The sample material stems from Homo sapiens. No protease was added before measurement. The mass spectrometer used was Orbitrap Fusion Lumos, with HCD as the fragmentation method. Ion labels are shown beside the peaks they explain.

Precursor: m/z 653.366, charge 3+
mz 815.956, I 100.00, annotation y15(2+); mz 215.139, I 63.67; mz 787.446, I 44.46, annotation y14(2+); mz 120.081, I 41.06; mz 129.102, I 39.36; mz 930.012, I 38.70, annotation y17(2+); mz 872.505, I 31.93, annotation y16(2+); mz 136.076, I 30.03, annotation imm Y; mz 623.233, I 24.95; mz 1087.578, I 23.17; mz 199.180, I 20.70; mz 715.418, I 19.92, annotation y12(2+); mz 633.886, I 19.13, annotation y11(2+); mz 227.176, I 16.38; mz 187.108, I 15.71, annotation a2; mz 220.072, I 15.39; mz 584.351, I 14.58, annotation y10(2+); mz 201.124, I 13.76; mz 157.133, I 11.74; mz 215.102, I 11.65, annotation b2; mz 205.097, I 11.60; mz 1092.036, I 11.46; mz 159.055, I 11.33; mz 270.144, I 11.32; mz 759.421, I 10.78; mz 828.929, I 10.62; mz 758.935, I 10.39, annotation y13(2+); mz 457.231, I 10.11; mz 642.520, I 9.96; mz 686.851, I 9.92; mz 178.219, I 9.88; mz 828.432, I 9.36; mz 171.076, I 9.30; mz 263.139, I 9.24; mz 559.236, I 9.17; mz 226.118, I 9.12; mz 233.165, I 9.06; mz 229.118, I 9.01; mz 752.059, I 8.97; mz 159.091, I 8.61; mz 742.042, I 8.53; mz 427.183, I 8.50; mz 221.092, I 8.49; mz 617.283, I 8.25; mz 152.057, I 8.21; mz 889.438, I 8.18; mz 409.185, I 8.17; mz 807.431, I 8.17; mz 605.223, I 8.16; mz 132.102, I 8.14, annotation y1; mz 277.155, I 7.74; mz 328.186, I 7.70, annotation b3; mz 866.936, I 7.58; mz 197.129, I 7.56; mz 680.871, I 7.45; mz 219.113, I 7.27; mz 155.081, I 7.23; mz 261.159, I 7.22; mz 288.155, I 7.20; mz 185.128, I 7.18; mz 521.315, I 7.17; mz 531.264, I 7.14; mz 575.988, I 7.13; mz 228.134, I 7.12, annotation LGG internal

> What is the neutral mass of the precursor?
It comes to 1957.076 Da, via (m/z − 1.00728) × 3.

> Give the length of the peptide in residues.
The peptide has 18 residues.

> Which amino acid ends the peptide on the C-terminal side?
Leucine or isoleucine, i.e. L/I.

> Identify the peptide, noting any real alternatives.
VDLGGSYVGPTQNRILRL (confidence 99%)

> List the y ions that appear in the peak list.
y1, y10, y11, y12, y13, y14, y15, y16 and y17.

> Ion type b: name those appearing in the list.
b2 and b3.

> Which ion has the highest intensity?
Peak at m/z 815.956, assigned y15(2+): the last 15 residues (GGSYVGPTQNRILRL), charge 2+.

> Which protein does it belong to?
Amine oxidase [flavin-containing] B (MAOB, P27338), residues 54 to 71.